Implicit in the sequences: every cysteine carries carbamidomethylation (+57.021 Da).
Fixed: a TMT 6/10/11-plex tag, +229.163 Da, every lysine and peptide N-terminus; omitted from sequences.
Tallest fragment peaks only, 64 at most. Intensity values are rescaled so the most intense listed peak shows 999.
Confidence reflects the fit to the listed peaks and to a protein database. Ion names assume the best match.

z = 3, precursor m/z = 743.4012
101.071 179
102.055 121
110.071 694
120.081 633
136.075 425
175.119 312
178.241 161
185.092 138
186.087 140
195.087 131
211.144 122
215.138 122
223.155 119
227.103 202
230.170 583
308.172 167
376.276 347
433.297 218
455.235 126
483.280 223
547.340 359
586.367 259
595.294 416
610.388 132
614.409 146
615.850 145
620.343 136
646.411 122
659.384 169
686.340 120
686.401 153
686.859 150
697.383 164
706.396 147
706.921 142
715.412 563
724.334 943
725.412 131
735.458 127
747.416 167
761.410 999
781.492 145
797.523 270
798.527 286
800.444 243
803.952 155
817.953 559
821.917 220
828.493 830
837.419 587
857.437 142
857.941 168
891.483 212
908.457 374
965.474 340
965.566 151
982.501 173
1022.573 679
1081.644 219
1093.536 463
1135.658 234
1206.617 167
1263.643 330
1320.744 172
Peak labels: 175.119 (y1) | 586.367 (y5) | 715.412 (y6) | 828.493 (y7) | 483.280 (y8 2+) | 1022.573 (y9) | 1135.658 (y10) | 1320.744 (y12) | 595.294 (b3) | 724.334 (b4) | 837.419 (b5) | 908.457 (b6) | 965.474 (b7) | 1093.536 (b8) | 1206.617 (b9) | 1263.643 (b10) | 821.917 (b13 2+) | 857.437 (b14 2+) | 186.087 (internal-GQ) | 195.087 (internal-GH) | 308.172 (internal-LGH) | 101.071 (immonium Q) | 102.055 (immonium E) | 110.071 (immonium H) | 136.075 (immonium Y) | 230.170 (cleaved tag) | 857.941 (b14 2+ M+1)
Candidate: SYDEIAGQLGHLEAVLQR, probability 0.99
PTMs: only the fixed ones; Elemental formula: C95[13C]4H159N26[15N]O31; Monoisotopic mass: 2227.1800 Da; Precursor error: +0.8 ppm; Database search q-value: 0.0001; Organism: Felis catus; Observed mass: 2227.182 Da; Stretches of unproven order: S1-D3, V15-Q17

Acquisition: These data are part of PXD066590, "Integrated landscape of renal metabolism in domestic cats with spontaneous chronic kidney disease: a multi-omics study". This sample is of Felis catus origin. The proteins were cleaved with trypsin. Instrument used: Orbitrap Fusion Lumos.